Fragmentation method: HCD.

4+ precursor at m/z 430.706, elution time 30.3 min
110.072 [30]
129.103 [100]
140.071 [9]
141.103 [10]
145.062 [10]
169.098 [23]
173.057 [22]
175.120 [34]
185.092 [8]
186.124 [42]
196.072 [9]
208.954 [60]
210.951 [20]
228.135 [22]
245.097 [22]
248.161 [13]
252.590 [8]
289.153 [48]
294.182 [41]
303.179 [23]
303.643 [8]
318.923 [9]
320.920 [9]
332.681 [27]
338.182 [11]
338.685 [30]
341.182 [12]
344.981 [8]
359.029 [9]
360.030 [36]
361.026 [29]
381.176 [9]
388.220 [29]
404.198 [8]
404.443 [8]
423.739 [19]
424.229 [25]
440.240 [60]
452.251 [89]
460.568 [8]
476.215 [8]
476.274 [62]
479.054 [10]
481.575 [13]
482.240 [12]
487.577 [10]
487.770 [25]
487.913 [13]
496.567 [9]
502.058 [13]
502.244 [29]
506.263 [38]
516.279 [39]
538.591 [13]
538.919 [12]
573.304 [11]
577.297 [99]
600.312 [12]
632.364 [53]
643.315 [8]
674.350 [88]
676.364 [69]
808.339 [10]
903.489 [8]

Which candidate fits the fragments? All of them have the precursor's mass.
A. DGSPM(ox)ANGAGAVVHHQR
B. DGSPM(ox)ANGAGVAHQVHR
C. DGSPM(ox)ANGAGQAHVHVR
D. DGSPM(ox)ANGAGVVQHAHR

A, i.e. DGSPM(ox)ANGAGAVVHHQR. A count of matched b and y ions gives 16 for A, 11 for B, 9 for C and 9 for D.

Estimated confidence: very high, 99%
Labelled peaks: y1 175.120 | y2 303.179 | y3 440.240 | y4 577.297 | y4(2+) 289.153 | y5 676.364 | y5(2+) 338.685 | y6(2+) 388.220 | y7(2+) 423.739 | y8 903.489 | y8(2+) 452.251 | y9(2+) 487.770 | y10(2+) 516.279 | y11(2+) 573.304 | y14(3+) 487.577 | b2 173.057 | y12-NH3(2+) 600.312 | a2 145.062 | SP internal 185.092 | GAV internal 228.135 | PM(ox) internal 245.097 | imm. H 110.072 | y14(3+) isotope 487.913